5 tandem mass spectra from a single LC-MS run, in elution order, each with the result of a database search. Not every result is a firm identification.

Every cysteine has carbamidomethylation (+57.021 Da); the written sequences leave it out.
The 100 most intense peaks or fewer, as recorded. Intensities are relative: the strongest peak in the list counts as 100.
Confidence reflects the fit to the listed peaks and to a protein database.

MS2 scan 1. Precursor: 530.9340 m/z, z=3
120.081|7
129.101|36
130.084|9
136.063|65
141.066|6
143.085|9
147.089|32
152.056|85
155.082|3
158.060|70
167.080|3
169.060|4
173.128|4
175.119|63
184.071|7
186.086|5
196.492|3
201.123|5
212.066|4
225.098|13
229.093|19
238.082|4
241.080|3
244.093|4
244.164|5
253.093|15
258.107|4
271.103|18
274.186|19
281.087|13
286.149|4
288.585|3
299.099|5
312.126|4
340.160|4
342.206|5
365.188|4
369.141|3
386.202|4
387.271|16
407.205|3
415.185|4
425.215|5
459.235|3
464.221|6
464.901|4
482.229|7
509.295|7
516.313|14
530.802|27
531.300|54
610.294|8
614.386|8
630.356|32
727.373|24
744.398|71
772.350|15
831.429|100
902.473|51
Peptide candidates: {"HSSLGQSLS[Phospho]PEKIK": "possible", "HSSLGQS[Phospho]LSPEKIK": "unlikely"}
The fragments leave the site open.
Fragment ions for the first candidate: y1-18 129.101, y1-17 130.084, b2 225.098, b3 312.126, b7-18^2 340.160, y6-98^2 342.206, b4-18 407.205, b4 425.215, b5-18 464.221, b5 482.229, b6 610.294, y5 614.386, y13^2 727.373

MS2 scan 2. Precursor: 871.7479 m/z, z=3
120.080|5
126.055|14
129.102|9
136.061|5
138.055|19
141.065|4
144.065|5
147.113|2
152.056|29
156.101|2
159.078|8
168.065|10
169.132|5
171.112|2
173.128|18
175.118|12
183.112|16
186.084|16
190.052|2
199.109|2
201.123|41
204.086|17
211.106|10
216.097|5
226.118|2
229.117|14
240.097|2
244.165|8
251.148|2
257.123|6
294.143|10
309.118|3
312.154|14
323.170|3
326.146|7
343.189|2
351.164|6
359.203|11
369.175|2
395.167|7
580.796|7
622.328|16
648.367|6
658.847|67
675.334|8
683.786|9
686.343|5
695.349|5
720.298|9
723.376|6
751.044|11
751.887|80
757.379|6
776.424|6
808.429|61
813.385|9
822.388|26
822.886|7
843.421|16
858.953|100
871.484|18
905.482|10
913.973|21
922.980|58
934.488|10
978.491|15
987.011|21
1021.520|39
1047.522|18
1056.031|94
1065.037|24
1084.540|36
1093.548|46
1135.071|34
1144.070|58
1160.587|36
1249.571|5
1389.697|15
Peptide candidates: {"EVTGSS[Phospho]QQTLWRPEGTQSTATLR": "probable", "EVTGS[Phospho]SQQTLWRPEGTQSTATLR": "unlikely"}
The fragments leave the site open.
Explained intensity: 55%
Fragment ions for the first candidate: y1 175.118, a2 201.123, b2-18 211.106, QS internal 216.097, b2 229.117, QQ internal 257.123, b3-18 312.154, WR internal 343.189, b4-18 369.175, y11^2 580.796, y6 648.367, y12^2 658.847, y13^2 751.887, y7 776.424, y14^2 808.429, y15^2 858.953, y16-18^2 913.973, y16^2 922.980, y9 934.488, y17-17^2 978.491, y17^2 987.011, y18-98^2 1021.520, y19-98^2 1065.037, y20-98^2 1093.548, y21-98^2 1144.070, y11 1160.587

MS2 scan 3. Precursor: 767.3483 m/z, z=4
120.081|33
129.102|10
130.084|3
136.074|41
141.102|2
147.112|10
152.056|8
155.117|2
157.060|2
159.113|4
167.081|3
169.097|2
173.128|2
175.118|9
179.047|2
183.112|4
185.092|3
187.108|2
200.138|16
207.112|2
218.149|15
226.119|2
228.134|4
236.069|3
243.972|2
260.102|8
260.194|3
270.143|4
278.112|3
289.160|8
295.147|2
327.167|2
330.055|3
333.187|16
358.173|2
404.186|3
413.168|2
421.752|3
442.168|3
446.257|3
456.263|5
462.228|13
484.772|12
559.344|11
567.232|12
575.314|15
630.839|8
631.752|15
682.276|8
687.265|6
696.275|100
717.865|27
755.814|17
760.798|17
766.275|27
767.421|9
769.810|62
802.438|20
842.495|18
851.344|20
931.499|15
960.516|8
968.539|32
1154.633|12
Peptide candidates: {"NINDHHSEADEEFYLSVGS[Phospho]PSVLLDAK": "confident"}
Explained intensity: 64%
Fragment ions: imm(F) 120.081, y1-18 129.102, y1-17 130.084, imm(Y) 136.074, y1 147.112, SV-28 internal 159.113, PS-18 internal 167.081, SV-18 internal 169.097, PS internal 185.092, SV internal 187.108, a2 200.138, y2 218.149, b2 228.134, y8^2 421.752, y4 446.257, y9-98^2 456.263, y10-98^2 484.772, y5 559.344, b10^2 567.232, b11^2 631.752, b12-18^2 687.265, b12^2 696.275, b13-18^2 760.798, b13^2 769.810, y8 842.495, b14^2 851.344, y10-98 968.539, y12-98 1154.633

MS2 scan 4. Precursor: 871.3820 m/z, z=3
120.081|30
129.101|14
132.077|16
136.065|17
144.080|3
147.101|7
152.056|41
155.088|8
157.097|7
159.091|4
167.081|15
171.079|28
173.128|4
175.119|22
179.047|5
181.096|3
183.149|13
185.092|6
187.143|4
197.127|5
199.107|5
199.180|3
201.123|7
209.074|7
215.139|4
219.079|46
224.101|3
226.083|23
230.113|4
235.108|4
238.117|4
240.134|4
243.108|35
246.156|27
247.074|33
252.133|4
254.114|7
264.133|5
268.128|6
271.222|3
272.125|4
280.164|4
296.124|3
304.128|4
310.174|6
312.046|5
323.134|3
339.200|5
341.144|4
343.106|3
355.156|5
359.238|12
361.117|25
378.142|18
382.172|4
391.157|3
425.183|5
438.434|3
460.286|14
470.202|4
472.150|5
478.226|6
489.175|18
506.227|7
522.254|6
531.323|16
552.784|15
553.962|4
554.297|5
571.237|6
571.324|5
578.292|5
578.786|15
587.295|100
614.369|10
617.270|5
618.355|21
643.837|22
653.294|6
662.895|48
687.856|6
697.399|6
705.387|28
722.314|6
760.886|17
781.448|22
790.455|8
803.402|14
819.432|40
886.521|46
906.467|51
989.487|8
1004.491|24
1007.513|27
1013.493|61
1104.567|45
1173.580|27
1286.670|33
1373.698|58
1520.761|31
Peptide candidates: {"DMNQPSSSFFSIS[Phospho]PTSNSSATIAR": "confident"}
Explained intensity: 65%
Fragment ions: imm(F) 120.081, PS-28 internal 157.097, PS-18 internal 167.081, SI-28 internal 173.128, y1 175.119, PT-18 internal 181.096, PS internal 185.092, TI-28 internal 187.143, TI-18 internal 197.127, PT internal 199.107, SI internal 201.123, TI internal 215.139, a2 219.079, SF internal 235.108, NQ internal 243.108, y2 246.156, b2 247.074, PSS-18 internal 254.114, PSS internal 272.125, b3-18 343.106, y3 359.238, b3 361.117, IS[Phospho]P internal 378.142, SFF internal 382.172, y4 460.286, b4-17 472.150, b4 489.175, PSSSF internal 506.227, y5 531.323, y11^2 552.784, y12-98^2 587.295, y6 618.355, y13-98^2 643.837, PSSSFF internal 653.294, y7 705.387, y15-98^2 760.886, y8 819.432, y9 906.467, y10 1007.513, y20-98^2 1013.493, y11 1104.567, y12-98 1173.580, y13-98 1286.670, y14-98 1373.698, y15-98 1520.761

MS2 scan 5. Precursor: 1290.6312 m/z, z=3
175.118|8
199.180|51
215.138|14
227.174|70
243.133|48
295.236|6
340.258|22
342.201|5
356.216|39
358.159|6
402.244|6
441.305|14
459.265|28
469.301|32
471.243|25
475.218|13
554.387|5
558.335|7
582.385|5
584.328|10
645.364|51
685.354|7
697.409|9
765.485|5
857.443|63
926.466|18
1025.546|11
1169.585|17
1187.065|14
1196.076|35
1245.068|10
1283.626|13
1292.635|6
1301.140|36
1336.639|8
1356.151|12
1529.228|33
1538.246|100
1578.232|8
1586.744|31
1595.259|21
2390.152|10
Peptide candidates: {"LILELDPTFEPIPTHMNALGSQANGSVS[Phospho]PDSVGGGLR": "probable"}
Explained intensity: 82%
Fragment ions: y1 175.118, a2 199.180, LE-28 internal 215.138, b2 227.174, LE internal 243.133, b3 340.258, ILE internal 356.216, ELD internal 358.159, y4 402.244, a4 441.305, y5 459.265, b4 469.301, LELD internal 471.243, PTFE internal 475.218, a5 554.387, y6 558.335, b5 582.385, y7 645.364, PTFEPI internal 685.354, b6 697.409, y9 857.443, y10-98 926.466, y13-98 1169.585, y25-98^2 1196.076, y25^2 1245.068, y14-98 1283.626, y27-98^2 1301.140, y31-98^2 1538.246, y31-18^2 1578.232

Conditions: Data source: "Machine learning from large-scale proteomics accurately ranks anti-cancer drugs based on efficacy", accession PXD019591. Origin (species): Homo sapiens. Recorded for this sample: material: cancer cell line. The protease here was trypsin. Instrument = Q Exactive Plus.